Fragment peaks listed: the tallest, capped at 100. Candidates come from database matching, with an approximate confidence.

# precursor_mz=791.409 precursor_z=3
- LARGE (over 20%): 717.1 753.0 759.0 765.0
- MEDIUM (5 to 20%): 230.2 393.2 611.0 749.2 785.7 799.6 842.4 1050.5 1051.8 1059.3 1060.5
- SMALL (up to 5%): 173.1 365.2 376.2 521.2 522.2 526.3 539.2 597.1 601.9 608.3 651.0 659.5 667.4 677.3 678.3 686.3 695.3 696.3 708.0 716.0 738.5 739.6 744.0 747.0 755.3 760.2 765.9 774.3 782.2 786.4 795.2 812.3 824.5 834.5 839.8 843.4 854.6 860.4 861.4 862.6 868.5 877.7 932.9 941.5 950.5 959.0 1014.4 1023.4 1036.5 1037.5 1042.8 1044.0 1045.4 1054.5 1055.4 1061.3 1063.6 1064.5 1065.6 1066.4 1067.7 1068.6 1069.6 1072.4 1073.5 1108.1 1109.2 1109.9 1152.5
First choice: (+229.16)-YQSSPAK(+229.16)PDSS(+79.97)FYK(+229.16) [45%]; or (+229.16)-YQSS(+79.97)PAK(+229.16)PDSSFYK(+229.16) [35%]; or (+229.16)-YQSSPAK(+229.16)PDS(+79.97)SFYK(+229.16) [15%]
Localization is not certain.
Annotated peaks (best match): a1 (365.2) | y1 (376.2) | b1 (393.2) | y2 (539.2) | b7++ (611.0) | b4-H2O (677.3) | b4-H2O iso1 (678.3) | y3 (686.3) | b4 (695.3) | b4 iso1 (696.3) | b9++ (717.1) | precursor-H3PO4+++ (759.0) | b11-H3PO4++ (795.2) | y5-H3PO4 (842.4) | y5-H3PO4 iso1 (843.4) | y13-H3PO4++ (941.5) | y7-H3PO4 (1054.5) | y6 (1055.4)

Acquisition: Sample origin: Homo sapiens. Experimental condition: material: liver biopsy; clinical group: chronic hepatitis C virus infection; treatment: before and after direct-acting antiviral therapy mixed in TMT plex. Data acquired on Orbitrap Fusion. MS2 resolution: low (0.5 m/z tolerance).